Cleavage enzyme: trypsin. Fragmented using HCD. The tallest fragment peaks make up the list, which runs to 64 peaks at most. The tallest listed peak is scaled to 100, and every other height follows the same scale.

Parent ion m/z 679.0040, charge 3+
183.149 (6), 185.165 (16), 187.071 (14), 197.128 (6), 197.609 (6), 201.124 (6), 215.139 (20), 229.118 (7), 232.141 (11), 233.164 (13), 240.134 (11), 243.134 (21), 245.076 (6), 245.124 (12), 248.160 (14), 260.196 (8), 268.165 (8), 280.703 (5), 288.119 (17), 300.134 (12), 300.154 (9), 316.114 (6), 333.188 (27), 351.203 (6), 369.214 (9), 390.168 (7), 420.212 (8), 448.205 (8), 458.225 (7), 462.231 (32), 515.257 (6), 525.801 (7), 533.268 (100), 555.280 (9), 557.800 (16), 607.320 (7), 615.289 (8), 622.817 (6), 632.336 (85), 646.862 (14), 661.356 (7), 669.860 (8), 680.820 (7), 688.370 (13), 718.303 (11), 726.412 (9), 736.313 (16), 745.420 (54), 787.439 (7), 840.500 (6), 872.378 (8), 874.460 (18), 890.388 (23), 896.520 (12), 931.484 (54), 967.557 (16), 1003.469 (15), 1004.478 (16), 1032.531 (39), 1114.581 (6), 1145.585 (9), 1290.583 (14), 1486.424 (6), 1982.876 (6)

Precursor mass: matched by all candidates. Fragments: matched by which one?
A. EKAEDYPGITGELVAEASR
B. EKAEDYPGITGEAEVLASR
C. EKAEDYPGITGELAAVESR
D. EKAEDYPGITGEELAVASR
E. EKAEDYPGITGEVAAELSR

Candidate A, EKAEDYPGITGELVAEASR. For the b and y ions, the match counts are 13 for A, 10 for B, 10 for C, 10 for D and 9 for E.

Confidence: very high
Peak assignments:
mz,ion
187.071,int GE
197.128,int IT-H2O
215.139,int IT
240.134,b2-H2O
243.134,int EL
245.076,int ED
245.124,y2-NH3
268.165,int PGI
288.119,int TGE
300.154,int GEL
316.114,int AED
333.188,y3
369.214,int PGIT
458.225,b4
462.231,y4
515.257,y5-H2O
533.268,y5
555.280,int PGITGE
632.336,y6
718.303,b6-H2O
736.313,b6
745.420,y7
872.378,b8-H2O
874.460,y8
890.388,b8
931.484,y9
1003.469,b9
1004.478,b9 M+1
1032.531,y10
1290.583,b12